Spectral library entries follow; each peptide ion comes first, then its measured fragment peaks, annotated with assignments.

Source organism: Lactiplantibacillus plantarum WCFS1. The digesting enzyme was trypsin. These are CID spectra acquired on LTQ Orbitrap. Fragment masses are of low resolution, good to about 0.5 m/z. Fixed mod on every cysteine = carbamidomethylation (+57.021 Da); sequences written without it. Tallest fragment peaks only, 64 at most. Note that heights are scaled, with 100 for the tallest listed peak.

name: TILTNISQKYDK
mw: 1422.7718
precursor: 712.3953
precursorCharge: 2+
mz_array: [605.4, 768.3, 703.6, 1096.4, 1209.6, 549.0, 995.5, 596.5, 1277.5, 881.4, 769.5, 425.2, 690.3, 1210.7, 1097.5, 1278.6, 1162.4, 1192.5, 694.5, 1191.6, 553.3, 681.3, 622.4, 1079.5, 498.1, 996.6, 1063.5, 750.3, 1163.7, 639.4, 691.0, 638.4, 262.2, 656.4, 621.4, 525.4, 329.2, 661.8, 853.5, 978.0, 540.1, 950.5, 1144.4, 1296.7, 214.9, 1193.6, 508.2, 999.3, 640.3, 871.7, 587.4, 535.5, 1295.0, 664.4, 442.2, 328.0, 554.1, 835.6, 695.2, 1295.7, 1078.3, 606.7, 407.3, 507.2]
intensity_array: [100, 49, 41, 38, 31, 27, 27, 18, 17, 14, 13, 12, 12, 12, 12, 11, 10, 9, 9, 9, 8, 8, 8, 7, 7, 7, 6, 6, 6, 6, 6, 6, 6, 6, 5, 5, 5, 5, 5, 4, 4, 4, 4, 4, 4, 4, 4, 3, 3, 3, 3, 3, 3, 3, 3, 3, 3, 3, 3, 3, 3, 2, 2, 2]
assignment: ["y10 2+", "y6", "parent-H2O 2+", "y9", "y10", "y9 2+", "y8", "y10-H2O 2+", "b11", "y7", "y6 13C", "y3", null, "y10 13C", "y9 13C", "b11 13C", null, "y10-NH3", null, "y10-H2O", "y4", "y5", null, "y9-NH3", null, "y8 13C", null, "y6-H2O", null, "b6-NH3", null, "b6-H2O", "y2", "b6", null, "b5-H2O", null, "y11 2+", "b8-H2O", null, null, null, null, null, null, "y10-NH3 13C", null, null, "b6-NH3 13C", null, null, null, null, null, null, "b3", "y4 13C", null, null, null, null, null, null, null]
Confidence: very high

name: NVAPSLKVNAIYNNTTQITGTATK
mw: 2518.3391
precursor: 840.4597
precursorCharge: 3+
mz_array: [1118.4, 828.8, 831.6, 746.9, 1101.4, 786.8, 822.6, 973.0, 763.8, 578.4, 1109.3, 1153.7, 1331.5, 1332.4, 855.5, 1051.5, 769.4, 331.3, 692.9, 1013.6, 900.5, 666.4, 749.6, 824.5, 932.0, 807.4, 477.6, 765.1, 1090.2, 1145.1, 1022.0, 986.6, 935.7, 818.2, 654.1, 735.9, 779.2, 687.6, 819.4, 943.6, 723.4, 1146.9, 739.9, 993.6, 1187.3, 823.3, 732.7, 712.6, 707.1, 861.9, 748.0, 1092.7, 972.0, 599.2, 1394.7, 740.9, 1219.3, 795.8, 722.3, 909.7, 893.3, 1444.8, 761.2, 1112.8]
intensity_array: [100, 78, 64, 58, 44, 39, 37, 36, 34, 34, 29, 28, 26, 26, 24, 24, 24, 24, 23, 23, 22, 22, 22, 22, 20, 20, 20, 20, 19, 19, 19, 19, 18, 18, 18, 18, 17, 17, 17, 17, 17, 17, 16, 15, 15, 15, 14, 14, 14, 14, 14, 13, 13, 13, 13, 13, 13, 12, 12, 12, 12, 12, 11, 11]
assignment: ["y21 2+", null, null, null, "b21 2+", null, null, null, "y14 2+", "y6", null, "y22 2+", null, null, null, null, null, null, "b13 2+", null, null, null, null, null, null, null, null, null, null, null, "b19 2+", null, null, null, null, null, null, null, "y8", null, null, null, null, null, "b23 2+", null, null, null, "y13 2+", null, null, null, "b18 2+", null, null, null, null, null, null, null, null, null, null, null]
Confidence: very high

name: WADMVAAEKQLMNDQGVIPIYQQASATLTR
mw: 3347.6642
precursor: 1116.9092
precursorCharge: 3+
mz_array: [1348.6, 1001.0, 944.4, 1349.7, 675.0, 992.7, 1138.6, 1086.0, 1461.8, 992.0, 1187.5, 1281.5, 1481.0, 1059.6, 731.5, 935.4, 1093.8, 1049.6, 1394.7, 719.4, 1084.5, 1385.8, 1538.0, 490.4, 1104.5, 945.0, 1430.0, 1178.8, 872.5, 648.4, 847.4, 1374.5, 1430.7, 1887.6, 975.4, 822.1, 1315.2, 1351.4, 1337.8, 951.6, 543.4, 998.1, 1316.2, 987.8, 1373.8, 879.9, 1239.5, 936.2, 1463.1, 668.6, 1060.5, 823.7, 1081.0, 983.7, 1838.2, 1285.3, 986.8, 1731.7, 930.6, 1234.3, 1338.7, 1097.2, 561.4, 1252.1]
intensity_array: [100, 83, 47, 32, 27, 19, 19, 18, 16, 15, 14, 14, 14, 12, 11, 11, 10, 10, 10, 10, 9, 9, 9, 9, 9, 9, 9, 8, 8, 8, 8, 7, 7, 7, 7, 7, 6, 6, 6, 6, 6, 6, 6, 6, 6, 6, 6, 6, 6, 6, 5, 5, 5, 5, 5, 5, 5, 5, 5, 5, 5, 5, 5, 5]
assignment: ["y12", "b18 2+", "b17 2+", "y12 13C", "y12 2+", null, "y10", null, "y13", "b18-H2O 2+", "b21 2+", null, "b27 2+", null, "y13 2+", "b17-H2O 2+", null, "b19 2+", "b25 2+", "y7", null, "b25-H2O 2+", null, "y4", null, null, "b26 2+", "b21-H2O 2+", null, "y6", "y8", null, null, null, "y9", null, null, "b24 2+", null, null, "y5-H2O", null, null, null, "y25 2+", null, null, null, null, null, null, null, null, null, null, null, null, "b15", null, null, null, null, "y5", null]
Confidence: very high

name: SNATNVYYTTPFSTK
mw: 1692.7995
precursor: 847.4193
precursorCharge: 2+
mz_array: [1107.4, 828.5, 579.3, 941.5, 829.3, 680.4, 944.6, 838.2, 781.4, 570.4, 1040.5, 1206.5, 587.2, 715.2, 1115.6, 1320.1, 724.1, 733.2, 942.5, 750.3, 1097.3, 1204.5, 943.9, 896.2, 1203.6, 552.2, 829.9, 1421.6, 1014.3, 569.3, 1320.7, 716.2, 1041.6, 797.6, 553.2, 752.3, 489.1, 789.0, 997.4, 602.8, 1388.4, 1098.3, 913.2, 996.4, 682.5, 595.4, 1080.3, 1318.7, 810.4, 979.2, 659.9, 820.3, 653.1, 923.6, 378.2, 732.1, 588.1, 1389.5, 980.3, 1459.7, 708.5, 839.1, 714.5, 374.2]
intensity_array: [100, 71, 56, 54, 51, 40, 38, 33, 31, 24, 23, 23, 22, 21, 18, 16, 15, 14, 14, 13, 13, 13, 12, 12, 11, 11, 10, 10, 10, 9, 9, 9, 9, 9, 9, 9, 9, 8, 8, 8, 8, 7, 7, 7, 7, 7, 7, 6, 6, 6, 6, 6, 6, 5, 5, 5, 5, 5, 5, 5, 5, 5, 5, 4]
assignment: ["y9", null, "y5", null, null, "y6", "y8", "parent-H2O 2+", "y7", null, null, "y10", "b6", null, "b10", null, null, null, null, "b7", null, null, null, null, null, null, null, "y12", "b9", "b6-H2O", "y11", null, null, null, null, null, null, null, "b9-NH3", null, null, null, null, "b9-H2O", null, null, null, null, null, null, null, null, null, null, null, null, "b6 13C", null, null, null, null, null, null, "b4"]
Confidence: high